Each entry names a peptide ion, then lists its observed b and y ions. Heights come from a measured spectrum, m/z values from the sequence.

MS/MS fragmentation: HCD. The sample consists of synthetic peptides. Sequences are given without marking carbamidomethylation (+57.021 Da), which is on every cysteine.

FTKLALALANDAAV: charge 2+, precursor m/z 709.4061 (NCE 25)
#1 {118.086, 130} y1
#2 {189.123, 509} y2
#3 {249.123, 100} b2
#4 {260.160, 80} y3
#5 {377.218, 100} b3
#6 {465.295, 120} b9++
#7 {489.230, 90} y5
#8 {490.302, 110} b4
#9 {560.267, 240} y6
#10 {561.340, 230} b5
#11 {579.830, 999} b11++
#12 {615.348, 420} b12++
#13 {650.867, 280} b13++
#14 {673.352, 300} y7
#15 {674.424, 490} b6
#16 {744.389, 190} y8
#17 {745.461, 619} b7
#18 {857.473, 80} y9
#19 {858.545, 569} b8
#20 {929.582, 360} b9
#21 {1043.625, 130} b10
#22 {1158.652, 200} b11
#23 {1229.689, 320} b12
#24 {1300.726, 110} b13

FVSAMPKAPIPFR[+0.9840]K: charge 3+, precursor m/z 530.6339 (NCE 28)
#1 {147.113, 100} y1
#2 {247.144, 240} b2
#3 {274.663, 100} y4++
#4 {304.198, 40} y2
#5 {334.176, 40} b3
#6 {379.732, 10} y6++
#7 {451.266, 20} y3
#8 {465.249, 30} b9++
#9 {521.791, 10} b10++
#10 {527.824, 330} y9++
#11 {548.319, 430} y4
#12 {593.344, 70} y10++
#13 {628.863, 60} y11++
#14 {672.379, 999} y12++
#15 {721.913, 130} y13++
#16 {758.456, 170} y6
#17 {829.493, 90} y7
#18 {832.439, 70} b8
#19 {957.588, 10} y8
#20 {1042.575, 30} b10
#21 {1054.641, 120} y9

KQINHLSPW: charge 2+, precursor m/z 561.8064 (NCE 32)
#1 {205.097, 150} y1
#2 {302.150, 999} y2
#3 {311.177, 30} b5++
#4 {367.719, 10} b6++
#5 {370.245, 20} b3
#6 {389.182, 110} y3
#7 {411.235, 60} b7++
#8 {459.761, 30} b8++
#9 {484.288, 10} b4
#10 {621.347, 110} b5
#11 {639.325, 10} y5
#12 {734.431, 120} b6
#13 {753.368, 10} y6
#14 {821.463, 310} b7
#15 {866.452, 20} y7
#16 {994.510, 20} y8

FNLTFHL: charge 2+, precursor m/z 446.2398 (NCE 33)
#1 {262.119, 450} b2
#2 {269.161, 999} y2
#3 {416.229, 330} y3
#4 {517.277, 350} y4
#5 {630.361, 380} y5
#6 {744.404, 290} y6

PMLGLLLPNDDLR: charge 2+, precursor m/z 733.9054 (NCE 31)
#1 {175.119, 170} y1
#2 {229.101, 529} b2
#3 {288.203, 360} y2
#4 {342.185, 180} b3
#5 {399.206, 260} b4
#6 {403.230, 110} y3
#7 {512.290, 270} b5
#8 {625.374, 230} b6
#9 {632.300, 20} y5
#10 {729.353, 999} y6
#11 {738.458, 70} b7
#12 {842.437, 509} y7
#13 {955.521, 579} y8
#14 {1068.605, 110} y9
#15 {1125.626, 509} y10
#16 {1238.710, 420} y11
#17 {1369.751, 80} y12

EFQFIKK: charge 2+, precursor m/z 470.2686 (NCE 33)
#1 {147.113, 889} y1
#2 {275.208, 999} y2
#3 {277.118, 66} b2
#4 {332.213, 22} y5++
#5 {388.292, 351} y3
#6 {405.177, 154} b3
#7 {405.747, 143} y6++
#8 {535.360, 790} y4
#9 {552.245, 55} b4
#10 {663.419, 428} y5
#11 {793.424, 99} b6
#12 {810.487, 154} y6

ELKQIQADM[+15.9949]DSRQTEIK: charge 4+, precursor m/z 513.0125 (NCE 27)
#1 {147.113, 50} y1
#2 {243.134, 10} b2
#3 {260.197, 100} y2
#4 {375.185, 10} y9+++
#5 {413.528, 30} y10+++
#6 {431.243, 150} y7++
#7 {437.207, 20} y11+++
#8 {479.893, 20} y12+++
#9 {488.757, 40} y8++
#10 {499.287, 20} b4
#11 {562.274, 150} y9++
#12 {597.284, 20} b15+++
#13 {602.972, 140} y15+++
#14 {619.788, 300} y10++
#15 {640.667, 30} y16+++
#16 {655.306, 999} y11++
#17 {719.336, 210} y12++
#18 {775.878, 10} y13++

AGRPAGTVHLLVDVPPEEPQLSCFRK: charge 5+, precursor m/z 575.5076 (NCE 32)
#1 {147.113, 30} y1
#2 {285.167, 20} b3
#3 {349.176, 20} y5++
#4 {424.230, 350} b9++
#5 {450.282, 20} y3
#6 {464.231, 30} y11+++
#7 {480.772, 360} b10++
#8 {496.582, 250} y12+++
#9 {518.274, 110} y8++
#10 {537.314, 280} b11++
#11 {582.795, 40} y9++
#12 {586.849, 120} b12++
#13 {610.313, 50} y4
#14 {611.326, 30} b7
#15 {644.362, 999} b13++
#16 {647.316, 40} y10++
#17 {693.896, 130} b14++
#18 {695.843, 390} y11++
#19 {697.345, 170} y5
#20 {710.394, 100} b8
#21 {744.369, 240} y12++
#22 {810.429, 60} y6
#23 {847.453, 40} b9
#24 {938.488, 20} y7
#25 {960.537, 10} b10
#26 {1035.540, 140} y8
#27 {1164.583, 30} y9
#28 {1293.626, 10} y10

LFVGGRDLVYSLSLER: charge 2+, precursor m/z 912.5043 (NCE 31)
#1 {175.119, 999} y1
#2 {261.160, 789} b2
#3 {304.162, 50} y2
#4 {360.228, 70} b3
#5 {417.246, 90} y3
#6 {504.278, 150} y4
#7 {604.327, 50} b11++
#8 {617.362, 110} y5
#9 {630.372, 140} b6
#10 {704.394, 380} y6
#11 {732.894, 150} y13++
#12 {745.399, 430} b7
#13 {782.428, 190} y14++
#14 {855.962, 90} y15++
#15 {858.483, 110} b8
#16 {867.457, 599} y7
#17 {957.552, 260} b9
#18 {966.525, 340} y8
#19 {1079.609, 430} y9
#20 {1120.615, 220} b10
#21 {1194.636, 420} y10
#22 {1207.647, 200} b11
#23 {1320.731, 160} b12
#24 {1407.763, 170} y12
#25 {1520.847, 100} b14
#26 {1649.890, 599} b15